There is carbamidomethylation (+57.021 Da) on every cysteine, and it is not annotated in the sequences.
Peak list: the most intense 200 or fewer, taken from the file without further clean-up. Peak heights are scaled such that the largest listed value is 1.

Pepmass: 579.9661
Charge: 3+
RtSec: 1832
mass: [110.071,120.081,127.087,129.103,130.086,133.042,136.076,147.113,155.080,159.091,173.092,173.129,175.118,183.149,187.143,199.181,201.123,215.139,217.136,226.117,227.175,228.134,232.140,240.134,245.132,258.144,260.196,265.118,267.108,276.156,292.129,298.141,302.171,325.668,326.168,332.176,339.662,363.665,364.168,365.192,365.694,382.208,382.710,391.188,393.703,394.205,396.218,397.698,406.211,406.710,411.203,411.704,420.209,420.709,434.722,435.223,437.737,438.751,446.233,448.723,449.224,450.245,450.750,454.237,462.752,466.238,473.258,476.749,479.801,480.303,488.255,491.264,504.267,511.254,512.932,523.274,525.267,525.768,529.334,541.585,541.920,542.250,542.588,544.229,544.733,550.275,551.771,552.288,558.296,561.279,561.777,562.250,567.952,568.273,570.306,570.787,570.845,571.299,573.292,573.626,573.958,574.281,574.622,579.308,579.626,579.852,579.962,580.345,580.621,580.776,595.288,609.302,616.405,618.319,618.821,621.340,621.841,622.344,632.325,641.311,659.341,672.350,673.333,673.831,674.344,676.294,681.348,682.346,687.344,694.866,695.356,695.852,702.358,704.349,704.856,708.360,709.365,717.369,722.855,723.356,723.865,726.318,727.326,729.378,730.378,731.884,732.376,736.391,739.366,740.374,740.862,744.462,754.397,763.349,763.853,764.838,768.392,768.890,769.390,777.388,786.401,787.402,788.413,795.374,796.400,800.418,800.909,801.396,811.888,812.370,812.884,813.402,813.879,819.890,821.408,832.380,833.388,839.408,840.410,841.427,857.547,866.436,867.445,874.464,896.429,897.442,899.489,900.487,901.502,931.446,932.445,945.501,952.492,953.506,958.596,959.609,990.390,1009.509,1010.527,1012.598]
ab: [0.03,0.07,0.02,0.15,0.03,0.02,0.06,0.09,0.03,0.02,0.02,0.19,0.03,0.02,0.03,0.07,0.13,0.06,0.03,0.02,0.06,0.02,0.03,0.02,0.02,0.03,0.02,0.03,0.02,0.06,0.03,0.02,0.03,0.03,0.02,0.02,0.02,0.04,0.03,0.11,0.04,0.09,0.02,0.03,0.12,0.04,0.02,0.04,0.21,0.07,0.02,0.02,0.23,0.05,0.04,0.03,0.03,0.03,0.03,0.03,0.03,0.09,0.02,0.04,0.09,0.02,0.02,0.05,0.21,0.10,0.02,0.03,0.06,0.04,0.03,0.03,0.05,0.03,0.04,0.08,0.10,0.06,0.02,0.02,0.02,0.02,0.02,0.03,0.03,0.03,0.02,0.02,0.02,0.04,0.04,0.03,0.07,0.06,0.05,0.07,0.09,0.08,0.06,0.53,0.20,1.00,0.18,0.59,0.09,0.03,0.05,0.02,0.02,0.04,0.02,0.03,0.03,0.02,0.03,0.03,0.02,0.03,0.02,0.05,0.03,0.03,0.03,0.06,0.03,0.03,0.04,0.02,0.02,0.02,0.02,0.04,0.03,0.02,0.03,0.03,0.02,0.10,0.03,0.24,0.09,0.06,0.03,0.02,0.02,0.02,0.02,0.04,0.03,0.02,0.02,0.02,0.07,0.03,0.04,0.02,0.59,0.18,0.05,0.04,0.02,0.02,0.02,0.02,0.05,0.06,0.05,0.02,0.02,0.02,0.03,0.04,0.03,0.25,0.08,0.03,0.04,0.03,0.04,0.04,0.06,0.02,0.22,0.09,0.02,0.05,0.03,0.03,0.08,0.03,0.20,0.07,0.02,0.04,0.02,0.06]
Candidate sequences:
* HKEAEMLIGPQLDEK, 99%
Modified residues: none; Molecular formula: C75H124N20O25S; Calculated mass: 1736.8767 Da; Mass error: -0.1 ppm; Bond coverage: 13 of 14
Ions assigned: H immonium = 110.071, int. GP-CO = 127.087, y1-H2O+ = 129.103, y1-NH3+ = 130.086, y1+ = 147.113, int. GP = 155.080, int. LI-CO = 199.181, int. ML-CO = 217.136, int. PQ = 226.117, int. LI = 227.175, int. ML = 245.132, y2-H2O+ = 258.144, y2+ = 276.156, b5++ = 298.141, b6++ = 363.665, b6++ iso1 = 364.168, y6++ = 365.192, y6++ iso1 = 365.694, y3+ = 391.188, y7++ = 393.703, y7++ iso1 = 394.205, b7-H2O++ = 411.203, b7-H2O++ iso1 = 411.704, b7++ = 420.209, b7++ iso1 = 420.709, y8++ = 450.245, y8++ iso1 = 450.750, b4+ = 466.238, b8++ = 476.749, y4+ = 504.267, precursor-H2O+++ = 573.958, precursor+++ = 579.962, b5+ = 595.288, b11-NH3++ = 609.302, y5+ = 632.325, y12++ = 672.350, b6+ = 726.318, b6+ iso1 = 727.326, y6+ = 729.378, y6+ iso1 = 730.378, y7-H2O+ = 768.392, y7-H2O+ iso1 = 769.390, y7+ = 786.401, y7+ iso1 = 787.402, y7+ iso2 = 788.413, b14++ = 796.400, y14++ = 800.909, b7-H2O+ = 821.408, b7+ = 839.408, b7+ iso1 = 840.410, y8+ = 899.489, y8+ iso1 = 900.487, b8+ = 952.492, b9+ = 1009.509

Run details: Sample conditions: run type: standard. The method of fragmentation was HCD. These are synthetic peptides, not a digest.